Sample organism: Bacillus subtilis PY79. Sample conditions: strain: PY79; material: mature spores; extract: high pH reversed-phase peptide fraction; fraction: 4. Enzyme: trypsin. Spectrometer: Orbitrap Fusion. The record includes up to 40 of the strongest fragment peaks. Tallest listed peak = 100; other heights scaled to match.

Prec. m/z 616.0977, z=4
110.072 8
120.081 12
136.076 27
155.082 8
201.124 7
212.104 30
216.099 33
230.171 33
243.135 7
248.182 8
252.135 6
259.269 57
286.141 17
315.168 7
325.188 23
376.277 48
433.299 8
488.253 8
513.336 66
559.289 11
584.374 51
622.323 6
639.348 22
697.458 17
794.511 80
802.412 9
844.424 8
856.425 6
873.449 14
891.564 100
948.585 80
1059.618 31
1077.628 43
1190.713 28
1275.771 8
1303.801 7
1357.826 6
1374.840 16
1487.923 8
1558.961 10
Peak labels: y1 +K(+229.16) 376.277; y2 +H 513.336; y3 +A 584.374; y4 +L 697.458; y5 +P 794.511; y6 +P 891.564; y7 +G 948.585; y8 +E 1077.628; y9 +I 1190.713; y10 +I 1303.801; b2 +TN 216.099; b3 +V 315.168; b6 +PNI 639.348; b7 +Y 802.412; b8 +A 873.449; y8-H2O 1059.618; b6-NH3 622.323; b8-NH3 856.425; int(GP) 155.082; int(PN) 212.104; int(IE) 243.135; int(GPP) 252.135; int(IGD) 286.141; int(PNI) 325.188; int(PNIY) 488.253; int(PNIYA) 559.289; imm(H) 110.072; imm(Y) 136.076; intact tag 230.171
Matches:
1. TNVPNIYAIGDIIEGPPLAHK(+229.16), high
Mods: a TMT 6/10/11-plex tag on K21
Molecular formula: C110[13C]4H182N27[15N]O32
Error: +1.5 ppm
Explained intensity: 85%
Bond coverage: 15 of 20
Protein: Dihydrolipoyl dehydrogenase (pdhD, P21880)
Location: 305-325
Observed mass: 2460.362 Da